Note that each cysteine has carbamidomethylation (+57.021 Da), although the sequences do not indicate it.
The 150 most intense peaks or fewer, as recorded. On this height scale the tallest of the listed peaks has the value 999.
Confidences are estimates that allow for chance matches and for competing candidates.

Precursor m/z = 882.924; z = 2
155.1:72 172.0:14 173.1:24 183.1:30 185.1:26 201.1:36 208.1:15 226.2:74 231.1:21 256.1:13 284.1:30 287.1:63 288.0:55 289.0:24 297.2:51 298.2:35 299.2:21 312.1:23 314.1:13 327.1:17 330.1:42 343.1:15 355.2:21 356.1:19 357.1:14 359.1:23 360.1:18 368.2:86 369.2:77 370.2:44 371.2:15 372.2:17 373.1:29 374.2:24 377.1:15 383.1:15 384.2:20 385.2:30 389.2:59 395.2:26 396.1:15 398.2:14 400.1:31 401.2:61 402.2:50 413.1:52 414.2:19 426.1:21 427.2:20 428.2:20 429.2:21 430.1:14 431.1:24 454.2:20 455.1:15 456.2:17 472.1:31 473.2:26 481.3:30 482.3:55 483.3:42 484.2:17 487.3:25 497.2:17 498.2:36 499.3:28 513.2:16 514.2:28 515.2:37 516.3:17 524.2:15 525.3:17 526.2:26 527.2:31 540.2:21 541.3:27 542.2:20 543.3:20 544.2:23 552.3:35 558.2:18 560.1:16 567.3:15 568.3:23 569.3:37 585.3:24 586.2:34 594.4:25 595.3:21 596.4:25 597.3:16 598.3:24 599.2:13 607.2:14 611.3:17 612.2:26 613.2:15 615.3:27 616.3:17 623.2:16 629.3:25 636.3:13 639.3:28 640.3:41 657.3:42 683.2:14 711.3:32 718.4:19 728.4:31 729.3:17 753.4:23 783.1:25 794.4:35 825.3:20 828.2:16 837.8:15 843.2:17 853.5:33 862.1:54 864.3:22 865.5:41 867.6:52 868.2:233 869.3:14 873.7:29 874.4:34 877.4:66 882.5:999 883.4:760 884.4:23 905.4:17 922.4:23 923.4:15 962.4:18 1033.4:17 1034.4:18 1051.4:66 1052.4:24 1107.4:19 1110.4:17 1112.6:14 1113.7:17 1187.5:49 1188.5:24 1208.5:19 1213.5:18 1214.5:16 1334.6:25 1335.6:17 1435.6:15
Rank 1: EAETFK(+8)EQGNAYYAK(+8) [0.99]
Modified residues: a heavy SILAC label on K6 and a heavy SILAC label on K15 | Elemental formula: C66[13C]12H113N15[15N]4O27 | Monoisotopic mass: 1763.8337 Da | Explained intensity: 18% | Cleavages seen: 12 of 14 | Protein: DnaJ homolog subfamily C member 7 (DNAJC7, Q99615) | Location: 27-41 | Species: Homo sapiens | Observed mass: 1763.833 Da
Peak assignments: 155.1: y1, 173.1: a2, 183.1: b2-H2O, 201.1: b2, 208.1: y2-H2O, 226.2: y2, 312.1: b3-H2O, 330.1: b3, 372.2: y3-NH3, 389.2: y3, 413.1: b4-H2O, 414.2: b4-H2O isotope, 431.1: b4, 526.2: y9++, 552.3: y4, 560.1: b5-H2O, 594.4: y10++, 623.2: y5, 718.4: y12++, 783.1: y13++, 794.4: y7, 825.3: b7-H2O, 843.2: b7, 905.4: y8-NH3, 922.4: y8, 923.4: y8 isotope, 1033.4: y9-H2O, 1034.4: y9-NH3, 1051.4: y9, 1052.4: y9 isotope, 1187.5: y10, 1188.5: y10 isotope, 1213.5: b11, 1214.5: b11 isotope, 1334.6: y11, 1335.6: y11 isotope, 1435.6: y12

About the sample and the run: Organism of origin: Homo sapiens. The measurements were made on Orbitrap Fusion. MS2 resolution: low (0.5 m/z tolerance).